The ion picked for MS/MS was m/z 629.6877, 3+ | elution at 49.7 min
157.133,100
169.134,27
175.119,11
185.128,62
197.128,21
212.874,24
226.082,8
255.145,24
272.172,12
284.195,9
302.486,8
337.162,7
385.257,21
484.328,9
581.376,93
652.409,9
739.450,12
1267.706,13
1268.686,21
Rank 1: ALVAQHPVSASSSAPVLPR
Estimated confidence: very strong, 99%
Runners-up: none
Mods: none
Error: +2.1 ppm
Observed mass: 1886.041 Da
Ions assigned: 157.133 -> a2 | 169.134 -> internal-PV-28 | 175.119 -> y1 | 185.128 -> b2 | 197.128 -> internal-PV | 255.145 -> y2-17 | 272.172 -> y2 | 284.195 -> b3 | 337.162 -> internal-AQH | 385.257 -> y3 | 484.328 -> y4 | 581.376 -> y5 | 652.409 -> y6 | 739.450 -> y7 | 1267.706 -> y13

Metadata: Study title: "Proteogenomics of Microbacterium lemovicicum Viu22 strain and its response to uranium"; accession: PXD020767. The sample was prepared from Microbacterium sp. LEw-1055. Sample details: strain: Viu22. Cleavage enzyme: trypsin. Tandem mass spectra were obtained on Q Exactive HF.